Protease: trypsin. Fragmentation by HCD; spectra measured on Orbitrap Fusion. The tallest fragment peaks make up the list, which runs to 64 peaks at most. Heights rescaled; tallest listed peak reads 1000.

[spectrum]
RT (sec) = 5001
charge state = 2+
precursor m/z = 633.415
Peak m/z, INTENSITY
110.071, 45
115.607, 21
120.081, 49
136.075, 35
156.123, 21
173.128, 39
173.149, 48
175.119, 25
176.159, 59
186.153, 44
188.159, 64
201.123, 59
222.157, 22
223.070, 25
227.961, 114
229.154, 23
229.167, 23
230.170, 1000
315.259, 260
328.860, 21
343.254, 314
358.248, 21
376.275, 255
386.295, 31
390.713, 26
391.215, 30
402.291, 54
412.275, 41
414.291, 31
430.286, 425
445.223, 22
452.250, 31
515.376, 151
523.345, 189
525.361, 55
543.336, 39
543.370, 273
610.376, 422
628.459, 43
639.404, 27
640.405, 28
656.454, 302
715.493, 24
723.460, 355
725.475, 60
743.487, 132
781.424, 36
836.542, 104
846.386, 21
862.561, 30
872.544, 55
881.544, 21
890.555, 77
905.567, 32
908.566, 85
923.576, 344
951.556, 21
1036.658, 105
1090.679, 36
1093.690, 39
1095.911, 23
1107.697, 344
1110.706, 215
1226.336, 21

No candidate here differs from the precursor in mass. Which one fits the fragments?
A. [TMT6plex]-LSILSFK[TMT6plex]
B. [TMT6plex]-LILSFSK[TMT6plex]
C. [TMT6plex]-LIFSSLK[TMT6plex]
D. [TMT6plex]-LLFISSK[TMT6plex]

Answer A: [TMT6plex]-LSILSFK[TMT6plex].

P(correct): 99%
Peak assignments: 230.170 (cleaved tag) | 430.286 (b2+) | 610.376 (y3+) | 723.460 (y4+) | 923.576 (y6+) | 343.254 (b1+) | 656.454 (b4+) | 543.370 (b3+) | 315.259 (a1+) | 376.275 (y1+) | 523.345 (y2+) | 515.376 (a3+) | 743.487 (b5+) | 836.542 (y5+) | 890.555 (b6+) | 725.475 (b5-H2O+) | 201.123 (internal SI) | 525.361 (b3-H2O+) | 872.544 (b6-H2O+) | 402.291 (a2+) | 120.081 (imm(F)) | 628.459 (a4+) | 412.275 (b2-H2O+) | 173.128 (internal SI-CO) | 905.567 (y6-H2O+) | 862.561 (a6+) | 715.493 (a5+)